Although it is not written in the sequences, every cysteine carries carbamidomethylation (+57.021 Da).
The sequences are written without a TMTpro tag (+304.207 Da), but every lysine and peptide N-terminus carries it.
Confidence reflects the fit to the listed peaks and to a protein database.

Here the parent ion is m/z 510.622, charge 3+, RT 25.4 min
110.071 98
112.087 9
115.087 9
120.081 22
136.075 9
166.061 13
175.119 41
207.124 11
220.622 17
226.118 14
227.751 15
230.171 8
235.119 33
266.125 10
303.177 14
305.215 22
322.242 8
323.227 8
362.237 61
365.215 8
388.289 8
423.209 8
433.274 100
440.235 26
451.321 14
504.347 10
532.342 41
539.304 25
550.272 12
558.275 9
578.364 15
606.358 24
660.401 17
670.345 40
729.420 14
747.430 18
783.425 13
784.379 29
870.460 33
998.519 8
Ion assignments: y(1) at 175.119 | y(2) at 303.177 | y(3) at 440.235 | y(3) 2+ at 220.622 | y(4) at 539.304 | y(5) at 670.345 | y(6) at 783.425 | y(7) at 870.460 | y(8) at 998.519 | b(1) at 433.274 | b(2) at 532.342 | b(3) at 660.401 | b(4) at 747.430 | y(3)-NH3 at 423.209 | b(4)-H2O at 729.420 | a(2) at 504.347 | internal HQ at 266.125 | immonium H at 110.071 | immonium R-NH3 at 112.087 | whole tag at 305.215
Likeliest peptide: QVQSLMVHQR (99%)
Modifications: only the fixed ones
Chemical formula: C59[13C]7H113N19[15N]2O18S
Theoretical neutral mass: 1528.8469 Da
Cleavages seen: 9 of 9
Organism: Homo sapiens
Observed mass: 1528.844 Da

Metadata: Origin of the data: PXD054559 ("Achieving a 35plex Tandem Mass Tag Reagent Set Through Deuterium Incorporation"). Sampled organism(s): Homo sapiens. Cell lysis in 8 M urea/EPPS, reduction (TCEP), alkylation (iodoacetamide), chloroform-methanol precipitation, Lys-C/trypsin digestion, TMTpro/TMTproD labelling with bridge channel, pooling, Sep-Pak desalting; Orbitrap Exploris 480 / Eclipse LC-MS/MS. The protein sample was treated with trypsin for digestion. The experiment used HCD for fragmentation.